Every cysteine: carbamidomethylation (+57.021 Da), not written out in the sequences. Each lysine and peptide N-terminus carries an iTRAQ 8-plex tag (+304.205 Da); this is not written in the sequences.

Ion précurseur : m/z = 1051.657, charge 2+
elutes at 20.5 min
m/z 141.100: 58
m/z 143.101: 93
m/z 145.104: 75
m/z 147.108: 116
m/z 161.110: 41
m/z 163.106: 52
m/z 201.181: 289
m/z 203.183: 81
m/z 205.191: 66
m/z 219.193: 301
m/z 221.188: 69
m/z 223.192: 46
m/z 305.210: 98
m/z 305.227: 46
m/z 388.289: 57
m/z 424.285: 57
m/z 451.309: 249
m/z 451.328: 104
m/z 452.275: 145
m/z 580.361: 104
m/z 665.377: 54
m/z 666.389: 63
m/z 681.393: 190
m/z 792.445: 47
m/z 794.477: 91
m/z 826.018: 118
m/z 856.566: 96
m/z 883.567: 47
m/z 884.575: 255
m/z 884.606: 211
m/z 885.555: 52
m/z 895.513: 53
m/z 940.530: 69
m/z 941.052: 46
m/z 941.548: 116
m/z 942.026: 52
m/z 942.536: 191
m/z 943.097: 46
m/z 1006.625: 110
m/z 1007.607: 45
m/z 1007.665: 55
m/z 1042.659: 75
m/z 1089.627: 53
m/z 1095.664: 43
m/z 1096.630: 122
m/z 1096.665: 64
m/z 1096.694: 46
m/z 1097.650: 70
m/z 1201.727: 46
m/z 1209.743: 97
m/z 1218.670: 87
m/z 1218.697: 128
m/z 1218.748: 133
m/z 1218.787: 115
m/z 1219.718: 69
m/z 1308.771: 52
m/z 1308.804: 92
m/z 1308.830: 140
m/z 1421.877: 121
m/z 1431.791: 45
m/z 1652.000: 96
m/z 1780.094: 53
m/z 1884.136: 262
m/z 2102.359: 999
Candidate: FKPDLVITEK
Match confidence: 0.99
PTMs: only the fixed ones; Molecular formula: C77[13C]21H164N21[15N]3O25; Monoisotopic mass: 2101.2915 Da; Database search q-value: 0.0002; Neutral mass: 2101.299 Da; Residues whose order the peaks leave open: P3-D4
Peaks accounted for: 305.21: intact tag, 424.29: a(1), 452.28: b(1), 580.36: y(2), 794.48: y(4), 826.02: y(9)(2+), 884.58: b(2), 1042.66: precursor-H2O(2+), 1096.67: b(4), 1209.74: b(5), 1218.75: y(8), 1308.80: b(6), 1421.88: b(7), 1652.00: b(9)

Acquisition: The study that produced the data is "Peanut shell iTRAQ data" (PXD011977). organism=Arachis hypogaea. The sample: run type: fraction series; material: shell; extract: high-pH reversed-phase peptide fraction; itraq channels: mixed treatment conditions. Proteolysis was carried out with trypsin. Mass spectrometer: TripleTOF 5600.